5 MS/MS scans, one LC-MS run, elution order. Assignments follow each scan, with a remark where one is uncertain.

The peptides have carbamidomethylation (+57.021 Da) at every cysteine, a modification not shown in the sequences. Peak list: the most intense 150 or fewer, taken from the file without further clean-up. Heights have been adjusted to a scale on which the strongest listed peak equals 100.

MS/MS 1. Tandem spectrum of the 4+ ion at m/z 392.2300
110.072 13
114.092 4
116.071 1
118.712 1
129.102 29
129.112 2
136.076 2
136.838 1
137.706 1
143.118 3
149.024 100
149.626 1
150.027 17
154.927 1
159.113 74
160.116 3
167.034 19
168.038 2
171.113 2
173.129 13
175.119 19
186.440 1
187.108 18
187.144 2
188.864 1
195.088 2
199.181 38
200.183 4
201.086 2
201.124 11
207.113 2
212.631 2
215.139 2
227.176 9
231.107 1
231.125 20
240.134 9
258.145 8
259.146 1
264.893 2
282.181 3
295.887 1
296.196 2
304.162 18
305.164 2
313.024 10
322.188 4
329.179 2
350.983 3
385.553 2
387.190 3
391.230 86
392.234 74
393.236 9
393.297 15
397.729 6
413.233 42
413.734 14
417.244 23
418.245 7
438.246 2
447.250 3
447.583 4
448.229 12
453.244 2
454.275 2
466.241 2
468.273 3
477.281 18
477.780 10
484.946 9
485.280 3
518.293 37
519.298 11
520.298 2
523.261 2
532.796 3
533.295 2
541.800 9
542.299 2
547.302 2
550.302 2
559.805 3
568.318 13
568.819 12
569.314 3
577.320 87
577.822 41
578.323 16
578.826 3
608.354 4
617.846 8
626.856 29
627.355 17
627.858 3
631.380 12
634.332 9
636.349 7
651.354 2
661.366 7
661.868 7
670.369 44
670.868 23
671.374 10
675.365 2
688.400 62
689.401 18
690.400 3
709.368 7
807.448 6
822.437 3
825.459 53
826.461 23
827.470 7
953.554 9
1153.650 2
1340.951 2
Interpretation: LLSVAEKHGLTLER
Estimated confidence: confident
Runners-up: -
Formula: C69H120N20O21
Explained peaks:
ion	m/z
y1	175.119
y2	304.162
y3	417.244
y4	518.293
y5	631.380
y6	688.400
y7	825.459
y7^2	413.233
y8	953.554
y8^2	477.281
y9^2	541.800
y10^2	577.320
y11^2	626.856
y12^2	670.369
y12^3	447.250
y13^3	484.946
b2	227.176
b9^2	468.273
y7-H2O	807.448
y9-H2O^2	532.796
y10-H2O^2	568.318
y11-H2O^2	617.846
y12-H2O^2	661.366
b3-H2O	296.196
a2	199.181
parent^4	392.234
int VA-CO	143.118
int SV-CO	159.113
int VA	171.113
int LS-CO	173.129
int SV	187.108
int LT-CO	187.144
int HG	195.088
int AE	201.086
int LS	201.124
int LT	215.139
int EK-H2O	240.134
int EK	258.145
int SVAE	387.190
int AEKH	466.241
imm. H	110.072
int SV-CO 13C	160.116
a2 13C	200.183
int EK 13C	259.146
y2 13C	305.164
y7^2 13C	413.734
y3 13C	418.245
y12^3 13C	447.583
y8^2 13C	477.780
y13^3 13C	485.280
y4 13C	519.298
y4 13C2	520.298
y9-H2O^2 13C	533.295
y9^2 13C	542.299
y10-H2O^2 13C	568.819
y10^2 13C	577.822
y10^2 13C2	578.323
y10^2 13C3	578.826
y11^2 13C	627.355
y11^2 13C2	627.858
y12-H2O^2 13C	661.868
y12^2 13C	670.868
y12^2 13C2	671.374
y6 13C	689.401
y6 13C2	690.400
y7 13C	826.461
y7 13C2	827.470

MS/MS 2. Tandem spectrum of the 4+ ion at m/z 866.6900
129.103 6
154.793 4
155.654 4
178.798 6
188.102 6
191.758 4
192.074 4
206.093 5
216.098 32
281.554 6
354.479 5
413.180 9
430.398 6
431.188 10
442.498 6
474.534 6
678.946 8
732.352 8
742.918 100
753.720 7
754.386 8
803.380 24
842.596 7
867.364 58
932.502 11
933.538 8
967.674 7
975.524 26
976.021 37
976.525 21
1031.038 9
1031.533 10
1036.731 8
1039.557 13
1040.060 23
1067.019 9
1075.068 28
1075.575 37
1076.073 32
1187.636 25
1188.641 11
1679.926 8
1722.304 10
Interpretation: NTNTINNGTQQQAQSMTTTIKPGDDWKKTLK at M+1
Estimated confidence: tentative
Runners-up: -
Explained peaks:
ion	m/z
y10	1187.636
y17^2	975.524
y18^2	1039.557
y19^2	1075.068
b2	216.098
b4	431.188
y1-H2O	129.103
y18-NH3^2	1031.038
b4-H2O	413.180
a2	188.102
y17^2 13C	976.021
y17^2 13C2	976.525
y18-NH3^2 13C	1031.533
y18^2 13C	1040.060
y19^2 13C	1075.575
y19^2 13C2	1076.073
y10 13C	1188.641

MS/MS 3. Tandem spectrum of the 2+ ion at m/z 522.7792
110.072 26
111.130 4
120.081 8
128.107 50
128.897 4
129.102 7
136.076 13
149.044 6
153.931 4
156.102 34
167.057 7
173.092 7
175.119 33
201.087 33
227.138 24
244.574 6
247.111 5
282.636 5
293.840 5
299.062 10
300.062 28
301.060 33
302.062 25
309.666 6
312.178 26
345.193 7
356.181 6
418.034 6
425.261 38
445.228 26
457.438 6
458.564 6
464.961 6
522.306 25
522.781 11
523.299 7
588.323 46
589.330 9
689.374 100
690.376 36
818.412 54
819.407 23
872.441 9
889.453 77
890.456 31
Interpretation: (+42.01)-LAETYLHR
Estimated confidence: confident
Runners-up: -
Formula: C47H73N13O14
Explained peaks:
ion	m/z
y1	175.119
y2	312.178
y3	425.261
y4	588.323
y5	689.374
y5^2	345.193
y6	818.412
y7	889.453
y7^2	445.228
b1	156.102
b2	227.138
b3	356.181
a1	128.107
int AE-CO	173.092
int AE	201.087
imm. H	110.072
imm. Y	136.076
y4 13C	589.330
y5 13C	690.376
y7 13C	890.456

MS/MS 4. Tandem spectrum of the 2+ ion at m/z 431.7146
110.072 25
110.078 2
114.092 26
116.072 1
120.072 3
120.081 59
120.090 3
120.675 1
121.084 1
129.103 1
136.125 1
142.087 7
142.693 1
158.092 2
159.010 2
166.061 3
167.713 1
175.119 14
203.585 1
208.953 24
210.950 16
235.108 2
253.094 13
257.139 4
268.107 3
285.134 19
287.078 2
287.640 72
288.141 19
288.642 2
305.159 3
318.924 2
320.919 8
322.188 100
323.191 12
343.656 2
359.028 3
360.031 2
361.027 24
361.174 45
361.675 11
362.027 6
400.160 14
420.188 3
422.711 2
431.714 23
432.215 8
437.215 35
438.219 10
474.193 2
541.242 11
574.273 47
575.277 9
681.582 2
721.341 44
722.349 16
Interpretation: (+42.01)-VFHDFR
Estimated confidence: confident
Runners-up: -
Formula: C41H55N11O10
Explained peaks:
ion	m/z
y1	175.119
y2	322.188
y3	437.215
y4	574.273
y4^2	287.640
y5	721.341
y5^2	361.174
b1	142.087
b4	541.242
y1-NH3	158.092
y2-NH3	305.159
y3-NH3	420.188
a1	114.092
parent-H2O^2	422.711
parent^2	431.714
int HD	253.094
int FH-CO	257.139
int FH	285.134
int FHD	400.160
imm. H	110.072
imm. F	120.081
imm. F 13C	121.084
y4^2 13C	288.141
y4^2 13C2	288.642
y2 13C	323.191
y5^2 13C	361.675
parent^2 13C	432.215
y3 13C	438.219
y4 13C	575.277
y5 13C	722.349

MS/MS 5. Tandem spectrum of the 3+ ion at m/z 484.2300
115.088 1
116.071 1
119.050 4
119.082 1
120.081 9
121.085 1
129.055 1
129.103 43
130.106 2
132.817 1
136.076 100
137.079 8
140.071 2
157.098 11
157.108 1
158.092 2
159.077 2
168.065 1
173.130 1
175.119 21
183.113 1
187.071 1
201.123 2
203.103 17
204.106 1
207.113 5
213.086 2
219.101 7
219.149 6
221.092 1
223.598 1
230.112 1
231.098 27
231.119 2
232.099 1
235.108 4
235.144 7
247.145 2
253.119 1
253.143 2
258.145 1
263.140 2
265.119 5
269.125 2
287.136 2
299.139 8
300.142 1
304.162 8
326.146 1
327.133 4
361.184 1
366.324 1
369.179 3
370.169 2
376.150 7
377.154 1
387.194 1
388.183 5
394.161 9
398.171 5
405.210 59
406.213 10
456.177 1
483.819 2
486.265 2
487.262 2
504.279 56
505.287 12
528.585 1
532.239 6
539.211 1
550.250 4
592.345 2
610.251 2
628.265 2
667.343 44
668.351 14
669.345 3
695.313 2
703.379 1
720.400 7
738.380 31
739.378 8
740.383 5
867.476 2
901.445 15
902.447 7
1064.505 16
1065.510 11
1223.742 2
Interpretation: GVTQ(+0.98)YYAYVTER
Estimated confidence: fairly confident
Runners-up: -
Formula: C66H95N15O22
Explained peaks:
ion	m/z
y1	175.119
y2	304.162
y3	405.210
y4	504.279
y5	667.343
y6	738.380
y7	901.445
y8	1064.505
b2	157.098
b3	258.145
b5	550.250
y1-H2O	157.108
y1-NH3	158.092
y2-NH3	287.136
y3-NH3	388.183
y4-H2O	486.265
y6-NH3^2	361.184
b4-H2O	369.179
b5-H2O	532.239
a2	129.103
int VT-CO	173.130
int VT-H2O	183.113
int VT	201.123
int TQ(+0.98)-CO	203.103
int YA-CO	207.113
int TQ(+0.98)-H2O	213.086
int TQ(+0.98)	231.098
int YA	235.108
int YV-CO	235.144
int YV	263.140
int YY-CO	299.139
int YY	327.133
int TQ(+0.98)Y-H2O	376.150
int TQ(+0.98)Y	394.161
int YYA	398.171
int Q(+0.98)YY	456.177
imm. Y	136.076
a2 13C	130.106
imm. Y 13C	137.079
int TQ(+0.98)-CO 13C	204.106
int TQ(+0.98) 13C	232.099
int YY-CO 13C	300.142
int TQ(+0.98)Y-H2O 13C	377.154
y3 13C	406.213
y5 13C	668.351
y6 13C	739.378
y6 13C2	740.383
y7 13C	902.447
y8 13C	1065.510

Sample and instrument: Species of origin: Homo sapiens. The digesting enzyme was trypsin. The fragmentation method was HCD.